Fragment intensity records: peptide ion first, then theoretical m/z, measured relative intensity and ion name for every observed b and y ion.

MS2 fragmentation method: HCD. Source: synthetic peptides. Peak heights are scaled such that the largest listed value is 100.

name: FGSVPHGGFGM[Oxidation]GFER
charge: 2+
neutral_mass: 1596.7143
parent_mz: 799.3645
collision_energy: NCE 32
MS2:
175.119 (24) = y1
205.097 (34) = b2
292.129 (86) = b3
304.162 (3) = y2
391.198 (6) = b4
488.250 (2) = b5
508.251 (9) = y4
555.743 (58) = y10++
574.253 (2) = b12++
604.269 (100) = y11++
625.309 (6) = b6
653.803 (4) = y12++
682.331 (3) = b7
697.320 (2) = y13++
712.308 (10) = y6
712.309 (10) = b14++
725.830 (2) = y14++
739.352 (3) = b8
859.377 (5) = y7
886.421 (3) = b9
916.398 (13) = y8
973.420 (62) = y9
1110.479 (15) = y10
1207.531 (61) = y11

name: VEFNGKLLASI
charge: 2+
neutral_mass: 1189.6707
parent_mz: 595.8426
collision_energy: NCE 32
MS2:
132.102 (40) = y1
219.134 (66) = y2
229.118 (100) = b2
701.456 (23) = y7
788.430 (13) = b7
815.499 (20) = y8
962.567 (37) = y9
972.551 (7) = b9
1059.583 (6) = b10

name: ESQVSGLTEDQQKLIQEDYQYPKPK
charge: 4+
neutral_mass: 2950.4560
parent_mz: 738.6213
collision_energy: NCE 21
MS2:
147.113 (1) = y1
217.082 (3) = b2
244.166 (4) = y2
345.140 (7) = b3
444.209 (6) = b4
469.313 (4) = y4
584.288 (1) = y9++
648.317 (3) = y10++
674.349 (3) = y16+++
701.346 (3) = b7
704.859 (2) = y11++
717.364 (7) = y17+++
751.046 (21) = y18+++
788.741 (9) = y19+++
807.748 (43) = y20+++
836.759 (100) = y21+++
869.782 (28) = y22+++
912.468 (7) = y23+++
1126.066 (2) = y18++

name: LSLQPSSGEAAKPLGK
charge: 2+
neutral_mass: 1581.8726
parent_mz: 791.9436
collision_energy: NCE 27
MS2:
147.113 (1) = y1
201.123 (9) = b2
204.134 (3) = y2
314.207 (5) = b3
317.218 (1) = y3
414.271 (24) = y4
442.266 (28) = b4
522.788 (1) = y11++
539.319 (1) = b5
542.366 (4) = y5
571.314 (22) = y12++
613.403 (2) = y6
626.351 (9) = b6
635.344 (7) = y13++
684.440 (3) = y7
691.886 (9) = y14++
713.383 (1) = b7
735.402 (7) = y15++
770.404 (1) = b8
813.483 (1) = y8
870.504 (5) = y9
899.447 (1) = b9
957.536 (4) = y10
970.484 (1) = b10
1041.521 (2) = b11
1044.568 (4) = y11
1141.621 (100) = y12
1169.616 (4) = b12
1269.680 (3) = y13
1379.753 (1) = b14
1382.764 (1) = y14

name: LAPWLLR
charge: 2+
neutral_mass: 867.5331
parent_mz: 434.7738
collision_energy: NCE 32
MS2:
175.119 (77) = y1
185.128 (14) = b2
288.203 (15) = y2
294.187 (3) = y4++
342.713 (100) = y5++
401.287 (53) = y3
468.261 (2) = b4
587.366 (79) = y4
684.419 (59) = y5
755.456 (8) = y6

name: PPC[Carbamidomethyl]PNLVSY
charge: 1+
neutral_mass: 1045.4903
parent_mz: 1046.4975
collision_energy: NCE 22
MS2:
355.143 (29) = b3
566.239 (8) = b5
679.323 (31) = b6
692.361 (24) = y6
778.392 (100) = b7
852.392 (35) = y7
865.424 (44) = b8
949.445 (25) = y8

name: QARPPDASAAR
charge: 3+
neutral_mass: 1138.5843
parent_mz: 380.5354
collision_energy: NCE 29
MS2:
159.100 (2) = y3++
175.119 (49) = y1
202.616 (7) = y4++
246.156 (33) = y2
317.193 (74) = y3
344.175 (3) = y7++
392.701 (16) = y8++
404.225 (100) = y4
470.752 (28) = y9++
475.262 (83) = y5
506.270 (46) = y10++
590.289 (24) = y6
665.337 (3) = b6
687.342 (8) = y7
784.395 (13) = y8

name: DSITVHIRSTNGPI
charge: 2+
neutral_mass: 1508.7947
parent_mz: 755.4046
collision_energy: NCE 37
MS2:
132.102 (16) = y1
203.066 (20) = b2
229.155 (56) = y2
316.150 (12) = b3
417.198 (21) = b4
497.775 (41) = y9++
641.331 (13) = b12++
653.325 (10) = b6
744.400 (44) = y7
766.409 (15) = b7
857.484 (48) = y8
994.543 (100) = y9
1093.611 (41) = y10
1194.659 (51) = y11